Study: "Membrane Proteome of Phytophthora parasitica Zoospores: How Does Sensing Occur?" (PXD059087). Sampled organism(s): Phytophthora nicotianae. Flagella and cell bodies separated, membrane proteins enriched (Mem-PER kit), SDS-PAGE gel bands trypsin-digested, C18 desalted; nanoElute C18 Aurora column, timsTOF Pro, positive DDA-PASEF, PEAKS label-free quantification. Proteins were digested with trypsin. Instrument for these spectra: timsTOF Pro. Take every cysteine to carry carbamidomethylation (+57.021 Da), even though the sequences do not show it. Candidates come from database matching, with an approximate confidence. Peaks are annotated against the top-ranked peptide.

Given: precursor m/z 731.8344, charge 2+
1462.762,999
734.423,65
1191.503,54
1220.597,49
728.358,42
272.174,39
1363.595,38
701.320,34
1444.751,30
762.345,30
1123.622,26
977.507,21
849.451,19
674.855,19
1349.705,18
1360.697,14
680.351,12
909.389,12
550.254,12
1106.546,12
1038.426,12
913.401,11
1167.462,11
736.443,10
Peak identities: 272.174 [y2] | 550.254 [y4] | 701.320 [b6] | 762.345 [y6] | 909.389 [y7] | 913.401 [b8] | 1038.426 [y8] | 1167.462 [y9] | 1191.503 [b10] | 1363.595 [y11]
Call: VPVEEM(+15.99)PDYDPR (prob. 99%)
Modified residues: oxidation on M6
Mass error: +6.6 ppm
Share of listed intensity explained: 16%
Bond coverage: 7 of 11
Looks chimeric with: IKNEQDPTLTFR (2+), giving 728.358 [b6] | 734.423 [y6] | 849.451 [y7] | 977.507 [y8] | 1106.546 [y9] | 1220.597 [y10]